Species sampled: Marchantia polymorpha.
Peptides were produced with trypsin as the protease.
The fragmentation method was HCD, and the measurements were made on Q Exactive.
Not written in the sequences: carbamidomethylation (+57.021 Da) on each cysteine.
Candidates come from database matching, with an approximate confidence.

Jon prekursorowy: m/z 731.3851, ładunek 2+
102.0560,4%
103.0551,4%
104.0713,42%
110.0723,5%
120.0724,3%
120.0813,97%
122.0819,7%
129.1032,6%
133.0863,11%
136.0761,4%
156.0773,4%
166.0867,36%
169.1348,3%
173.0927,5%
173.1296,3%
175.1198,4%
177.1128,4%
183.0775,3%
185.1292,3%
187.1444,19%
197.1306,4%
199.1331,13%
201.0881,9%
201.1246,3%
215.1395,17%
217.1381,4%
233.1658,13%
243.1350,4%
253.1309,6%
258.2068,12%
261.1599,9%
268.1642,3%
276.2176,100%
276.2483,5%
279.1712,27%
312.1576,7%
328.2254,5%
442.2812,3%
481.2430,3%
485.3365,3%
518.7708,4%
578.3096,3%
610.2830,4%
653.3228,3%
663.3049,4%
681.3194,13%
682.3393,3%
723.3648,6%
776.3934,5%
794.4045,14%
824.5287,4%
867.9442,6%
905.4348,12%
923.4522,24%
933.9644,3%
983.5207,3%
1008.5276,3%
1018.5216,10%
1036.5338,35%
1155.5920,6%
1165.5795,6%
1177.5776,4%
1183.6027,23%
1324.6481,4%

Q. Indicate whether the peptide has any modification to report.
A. No, none.

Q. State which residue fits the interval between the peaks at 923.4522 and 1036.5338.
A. The difference is 113.0816, which corresponds to leucine or isoleucine (L/I), residue mass 113.0841.

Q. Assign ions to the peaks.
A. Imm-F at 120.0813, y1 at 166.0867, b9 at 1036.5338, y2 at 279.1712, b8 at 923.4522, b10 at 1183.6027, internal-IT-CO at 187.1444, internal-IT at 215.1395, b7 at 794.4045, b6 at 681.3194, b8-H2O at 905.4348, b9-H2O at 1018.5216, y2-H2O at 261.1599, b2 at 201.0881, a2 at 173.0927, Imm-H at 110.0723, b7-H2O at 776.3934, b6-H2O at 663.3049, internal-IT-H2O at 197.1306, a1 at 102.0560, b9^2 at 518.7708, internal-IE at 243.1350, internal-ITEH at 481.2430, internal-AI at 185.1292, a6 at 653.3228, b2-H2O at 183.0775

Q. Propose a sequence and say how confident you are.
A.
1. EAITEHIELFLF | secure, 98%

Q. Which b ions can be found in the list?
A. b2, b6, b7, b8, b9 and b10.

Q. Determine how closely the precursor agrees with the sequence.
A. The m/z should be 731.3848 in theory, so the error is +0.4 ppm.

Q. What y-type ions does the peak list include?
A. y1 and y2.

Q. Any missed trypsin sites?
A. The peptide contains none.